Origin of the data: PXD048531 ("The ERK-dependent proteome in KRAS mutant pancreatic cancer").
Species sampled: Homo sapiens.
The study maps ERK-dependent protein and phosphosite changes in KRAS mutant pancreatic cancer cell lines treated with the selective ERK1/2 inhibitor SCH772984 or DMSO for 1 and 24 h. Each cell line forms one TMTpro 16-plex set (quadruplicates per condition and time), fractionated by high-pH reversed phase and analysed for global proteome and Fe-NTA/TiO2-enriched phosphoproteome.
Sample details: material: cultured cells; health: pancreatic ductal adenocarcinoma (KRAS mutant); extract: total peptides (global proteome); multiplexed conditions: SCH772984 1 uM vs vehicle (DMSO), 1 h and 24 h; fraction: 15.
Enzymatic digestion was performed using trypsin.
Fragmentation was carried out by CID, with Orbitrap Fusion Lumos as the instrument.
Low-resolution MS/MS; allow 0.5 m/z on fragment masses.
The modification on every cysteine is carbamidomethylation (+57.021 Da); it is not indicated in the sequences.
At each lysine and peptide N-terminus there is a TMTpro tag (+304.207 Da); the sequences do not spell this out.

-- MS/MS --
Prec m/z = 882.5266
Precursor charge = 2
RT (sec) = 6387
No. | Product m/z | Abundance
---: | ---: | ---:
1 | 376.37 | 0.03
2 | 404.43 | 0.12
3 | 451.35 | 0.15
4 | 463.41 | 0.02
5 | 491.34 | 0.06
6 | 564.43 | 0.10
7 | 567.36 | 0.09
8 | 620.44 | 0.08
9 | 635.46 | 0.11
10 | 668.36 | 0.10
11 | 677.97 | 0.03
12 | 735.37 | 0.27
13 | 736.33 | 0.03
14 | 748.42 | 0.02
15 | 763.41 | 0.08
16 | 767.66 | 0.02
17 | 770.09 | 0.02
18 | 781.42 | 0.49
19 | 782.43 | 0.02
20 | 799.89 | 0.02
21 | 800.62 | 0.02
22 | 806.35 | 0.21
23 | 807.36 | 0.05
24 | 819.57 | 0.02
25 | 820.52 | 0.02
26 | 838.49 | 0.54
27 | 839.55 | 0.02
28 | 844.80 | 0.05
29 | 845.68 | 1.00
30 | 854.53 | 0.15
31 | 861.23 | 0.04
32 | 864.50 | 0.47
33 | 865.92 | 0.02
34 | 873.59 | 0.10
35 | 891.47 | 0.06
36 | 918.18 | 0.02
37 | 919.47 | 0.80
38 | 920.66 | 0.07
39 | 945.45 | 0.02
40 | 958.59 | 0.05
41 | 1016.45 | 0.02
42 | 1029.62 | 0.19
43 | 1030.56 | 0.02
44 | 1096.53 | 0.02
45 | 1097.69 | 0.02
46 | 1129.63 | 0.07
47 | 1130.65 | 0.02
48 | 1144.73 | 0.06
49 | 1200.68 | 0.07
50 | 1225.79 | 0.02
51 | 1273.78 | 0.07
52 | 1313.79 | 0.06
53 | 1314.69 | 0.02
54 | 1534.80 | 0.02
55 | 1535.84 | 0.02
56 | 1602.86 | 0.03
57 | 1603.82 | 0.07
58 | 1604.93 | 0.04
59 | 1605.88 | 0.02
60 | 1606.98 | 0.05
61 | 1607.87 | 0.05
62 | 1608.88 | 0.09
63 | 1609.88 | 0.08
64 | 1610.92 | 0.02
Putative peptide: WEDAIPLALK
Probability: 90%
Alternative assignments: none found
Modified residues: only the fixed ones
Formula: C71[13C]14H136N14[15N]4O21
Backbone bonds with an ion: 9 of 9
Organism: Homo sapiens
Observed mass: 1763.039 Da
Ion assignments:
* 451.35 = y(1)+ +K
* 564.43 = y(2)+ +L
* 635.46 = y(3)+ +A
* 748.42 = y(4)+ +L
* 845.68 = y(5)+ +P
* 958.59 = y(6)+ +I
* 1029.62 = y(7)+ +A
* 1144.73 = y(8)+ +D
* 1273.78 = y(9)+ +E
* 491.34 = b(1)+ +W
* 620.44 = b(2)+ +E
* 735.37 = b(3)+ +D
* 806.35 = b(4)+ +A
* 919.47 = b(5)+ +I
* 1129.63 = b(7)+ +PL
* 1200.68 = b(8)+ +A
* 1313.79 = b(9)+ +L
* 463.41 = a(1)+
* 891.47 = a(5)+
* 873.59 = p-H2O++
* 736.33 = b(3)+ iso1
* 807.36 = b(4)+ iso1
* 920.66 = b(5)+ iso1
* 1030.56 = y(7)+ iso1
* 1130.65 = b(7)+ iso1
* 1314.69 = b(9)+ iso1